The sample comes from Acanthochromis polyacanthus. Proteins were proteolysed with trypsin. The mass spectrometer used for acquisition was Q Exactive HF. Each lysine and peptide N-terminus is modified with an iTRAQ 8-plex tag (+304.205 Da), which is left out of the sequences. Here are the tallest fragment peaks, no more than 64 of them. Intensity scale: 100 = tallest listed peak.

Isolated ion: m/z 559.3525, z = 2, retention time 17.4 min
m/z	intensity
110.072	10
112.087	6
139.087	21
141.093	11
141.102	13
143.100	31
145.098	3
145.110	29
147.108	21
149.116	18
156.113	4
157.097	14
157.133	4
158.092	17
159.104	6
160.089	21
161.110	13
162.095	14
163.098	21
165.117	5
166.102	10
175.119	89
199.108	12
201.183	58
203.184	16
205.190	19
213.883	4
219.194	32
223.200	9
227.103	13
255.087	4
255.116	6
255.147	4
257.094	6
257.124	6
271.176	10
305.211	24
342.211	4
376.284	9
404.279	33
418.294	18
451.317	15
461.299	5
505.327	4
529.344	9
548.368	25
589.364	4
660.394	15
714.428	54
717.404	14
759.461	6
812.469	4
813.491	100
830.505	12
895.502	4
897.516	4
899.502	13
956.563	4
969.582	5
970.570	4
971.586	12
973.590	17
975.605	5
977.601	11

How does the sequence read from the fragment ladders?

From precursor m/z 559.3525 and charge 2+, the neutral mass comes to 1116.690 Da.

y series, C-terminal residue first, counted from water plus a proton (19.018):
y1 175.119: +156.101 = R
y 529.344: +354.225 = residues not identified by this step
y 714.428: +185.084 = possibly A + N, or G + Q (order not shown)
From the last y ion to the intact peptide (MH+): 403.27 = V with the terminal +304.21

The b ions, taken from the N-terminus, build up from a proton (1.007):
b1 404.279: +403.272 = V with the terminal +304.21
b2 461.299: +57.020 = G
b3 589.364: +128.065 = Q
b4 660.394: +71.030 = A
b5 759.461: +99.067 = V
b6 830.505: +71.044 = A
Delta mass, final b ion to full peptide (MH+ minus water): 269.18 = possibly L/I + R (order not shown)

b 830.505 plus y 175.119 differs from the neutral mass plus two protons by 113.08 = L/I

Result: VGQAVALR, 1116.692 Da (calculated). The mass differences alone cannot distinguish L from I.

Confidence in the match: secure, 99%
What each peak is: imm R-NH3 112.087; y1-NH3 158.092; y1 175.119; int(GQA) 257.124; y2-NH3 271.176; whole tag 305.211; y3-NH3 342.211; a1 376.284; b1 404.279; b2 461.299; y5 529.344; b3 589.364; b4 660.394; y7 714.428; b5 759.461; b6-NH3 813.491; b6 830.505